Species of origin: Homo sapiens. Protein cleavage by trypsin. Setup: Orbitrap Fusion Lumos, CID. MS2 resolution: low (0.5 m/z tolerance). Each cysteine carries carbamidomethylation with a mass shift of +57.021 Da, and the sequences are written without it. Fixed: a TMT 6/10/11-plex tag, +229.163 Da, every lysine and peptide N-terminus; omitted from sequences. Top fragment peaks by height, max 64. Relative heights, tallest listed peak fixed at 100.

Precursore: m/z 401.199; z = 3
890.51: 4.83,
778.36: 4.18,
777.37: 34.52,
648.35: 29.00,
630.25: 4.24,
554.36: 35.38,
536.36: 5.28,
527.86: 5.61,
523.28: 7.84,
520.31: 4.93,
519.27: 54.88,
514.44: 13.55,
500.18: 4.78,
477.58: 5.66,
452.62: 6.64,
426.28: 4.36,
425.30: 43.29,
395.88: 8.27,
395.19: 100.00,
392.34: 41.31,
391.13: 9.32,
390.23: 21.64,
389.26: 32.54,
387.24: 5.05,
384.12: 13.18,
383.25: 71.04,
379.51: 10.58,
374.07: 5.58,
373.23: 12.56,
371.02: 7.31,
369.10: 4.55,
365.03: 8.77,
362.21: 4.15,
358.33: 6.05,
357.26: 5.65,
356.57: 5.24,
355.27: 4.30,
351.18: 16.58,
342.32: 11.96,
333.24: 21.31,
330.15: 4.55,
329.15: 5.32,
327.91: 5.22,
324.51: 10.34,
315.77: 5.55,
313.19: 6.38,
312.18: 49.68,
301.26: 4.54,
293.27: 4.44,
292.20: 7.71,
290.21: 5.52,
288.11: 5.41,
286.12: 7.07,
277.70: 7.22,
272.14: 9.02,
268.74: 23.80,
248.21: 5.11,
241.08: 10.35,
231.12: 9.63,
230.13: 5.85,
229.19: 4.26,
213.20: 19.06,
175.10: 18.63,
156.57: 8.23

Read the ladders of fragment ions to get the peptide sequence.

The precursor's neutral mass is 1200.575 Da, given m/z 401.199 and charge 3+.

y fragments, read from the C-terminus, starting with one water and one proton (19.018):
y1 175.10: +156.08 = R
y2 312.18: +137.08 = H
y3 425.30: +113.12 = L/I
y4 554.36: +129.06 = E
Taking the last y ion from MH+ leaves 647.22 = a gap, left open

The b series goes from the N-terminus, and its starting value is a proton (1.007):
b2 519.27: +518.26 = perhaps C(+57.02) + E, after taking off the terminal +229.16 (order unknown)
b3 648.35: +129.08 = E
b4 777.37: +129.02 = E
b5 890.51: +113.14 = L/I
Last b ion to MH+ minus water: 293.06 = perhaps H + R (order unknown)

What the steps support is <gap 518.26>EELHR; they leave the rest open. Any L could be I.

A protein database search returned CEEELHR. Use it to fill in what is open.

518.26 = [+229.1629]-C[+57.0215]E (calculated 518.236)
Total: 1200.576 Da calculated, 1200.575 Da from the precursor.

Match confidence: 99%
Marked peaks:
175.10 y1
312.18 y2
156.57 y2²⁺
425.30 y3
213.20 y3²⁺
554.36 y4
277.70 y4²⁺
342.32 y5²⁺
519.27 b2
648.35 b3
777.37 b4
389.26 b4²⁺
890.51 b5
514.44 b6²⁺
536.36 y4-H2O
268.74 y4-H2O²⁺
333.24 y5-H2O²⁺
362.21 a1
395.19 parent-H2O³⁺
426.28 y3+i
520.31 b2+i
778.36 b4+i